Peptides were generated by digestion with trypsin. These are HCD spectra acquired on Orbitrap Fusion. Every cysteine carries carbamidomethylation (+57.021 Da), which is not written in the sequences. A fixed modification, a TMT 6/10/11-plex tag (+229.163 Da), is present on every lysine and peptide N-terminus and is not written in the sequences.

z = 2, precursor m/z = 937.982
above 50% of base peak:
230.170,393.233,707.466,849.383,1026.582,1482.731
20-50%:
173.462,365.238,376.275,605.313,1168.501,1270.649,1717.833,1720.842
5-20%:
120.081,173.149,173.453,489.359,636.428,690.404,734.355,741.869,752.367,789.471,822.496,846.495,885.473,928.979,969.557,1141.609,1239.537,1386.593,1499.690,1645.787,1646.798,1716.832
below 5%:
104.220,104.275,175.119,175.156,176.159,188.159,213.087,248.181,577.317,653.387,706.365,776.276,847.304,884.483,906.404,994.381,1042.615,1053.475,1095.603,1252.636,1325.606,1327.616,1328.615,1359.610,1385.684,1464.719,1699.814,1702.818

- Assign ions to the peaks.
  230.170 cleaved tag, 393.233 b1, 1026.582 y7, 849.383 b5, 1482.731 y11, 707.466 y4, 376.275 y1, 365.238 a1, 605.313 b3, 1168.501 b8, 1270.649 y9, 489.359 y2, 636.428 y3, 1141.609 y8, 734.355 b4, 822.496 y5, 1239.537 b9, 928.979 prec-H2O++, 120.081 imm. F, 1499.690 b11, 969.557 y6, 741.869 y11++, 1385.684 y10, 1252.636 y9-H2O, 1464.719 y11-H2O, 213.087 int. PD, 906.404 b6, 706.365 a4, 577.317 a3, 1053.475 b7

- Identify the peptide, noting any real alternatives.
  YPDEN[Deamidated]GFDAFLK
ID confidence: very high

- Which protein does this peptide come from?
  Nardilysin (NRDC, O43847), residues 246 to 257.